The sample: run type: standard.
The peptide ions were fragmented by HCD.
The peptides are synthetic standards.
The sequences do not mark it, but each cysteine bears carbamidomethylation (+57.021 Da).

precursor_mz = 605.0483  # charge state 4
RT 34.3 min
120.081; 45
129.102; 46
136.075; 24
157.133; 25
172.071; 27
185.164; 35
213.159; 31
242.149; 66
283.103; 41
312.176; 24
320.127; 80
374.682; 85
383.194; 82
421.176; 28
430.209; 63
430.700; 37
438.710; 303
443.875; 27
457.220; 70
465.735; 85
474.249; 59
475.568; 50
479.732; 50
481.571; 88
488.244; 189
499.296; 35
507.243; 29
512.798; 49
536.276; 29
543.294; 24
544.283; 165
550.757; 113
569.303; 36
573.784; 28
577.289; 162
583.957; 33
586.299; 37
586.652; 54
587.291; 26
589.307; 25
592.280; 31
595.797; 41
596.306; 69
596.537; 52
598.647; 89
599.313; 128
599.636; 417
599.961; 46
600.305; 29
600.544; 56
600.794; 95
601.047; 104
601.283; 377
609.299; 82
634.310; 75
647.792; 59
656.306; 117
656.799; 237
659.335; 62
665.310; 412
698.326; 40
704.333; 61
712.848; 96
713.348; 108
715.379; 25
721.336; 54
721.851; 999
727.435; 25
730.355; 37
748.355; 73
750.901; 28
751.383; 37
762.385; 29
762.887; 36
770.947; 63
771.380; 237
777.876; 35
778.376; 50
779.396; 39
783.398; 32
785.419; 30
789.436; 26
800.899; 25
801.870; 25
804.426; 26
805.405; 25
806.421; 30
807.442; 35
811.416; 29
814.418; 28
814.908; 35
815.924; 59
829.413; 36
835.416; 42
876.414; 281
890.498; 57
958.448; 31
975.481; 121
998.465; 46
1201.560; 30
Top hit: RCLFGNQVLQTSSDLSNANHR 0.99
Mods: only the fixed ones; Neutral mass: 2416.164 Da; Residues the ladder does not order: R1-F4, S13-D14, S16-N19, H20-R21
Peaks accounted for: y13(2+) at 721.851, y12(2+) at 665.310, y11(2+) at 601.283, b7(2+) at 438.710, b7 at 876.414, y12-NH3(2+) at 656.799, y14(2+) at 771.380, b8(2+) at 488.244, b4 at 577.289, b8 at 975.481, y12-H2O(2+) at 656.306, y10(2+) at 550.757, y13-H2O(2+) iso1 at 713.348, parent-NH3(4+) iso1 at 601.047, y13-H2O(2+) at 712.848, parent-NH3(4+) at 600.794, y13(3+) at 481.571, b6(2+) at 374.682, b5 at 634.310, b6 at 748.355, int(LQ) at 242.149, b11(2+) at 659.335, parent-H2O(4+) at 600.544, b8-NH3(2+) at 479.732, immonium F at 120.081, y15(2+) at 835.416, y6 at 698.326, y14-H2O(2+) iso1 at 762.887, int(VL-CO) at 185.164, int(VL) at 213.159, b8-NH3 at 958.448, y11-H2O(2+) at 592.280, y11 at 1201.560, b10-NH3(2+) at 600.305, y14-H2O(2+) at 762.385, y9(2+) at 507.243, y7 at 811.416, b9-NH3(2+) at 536.276, int(GN) at 172.071, y12(3+) at 443.875, y2 at 312.176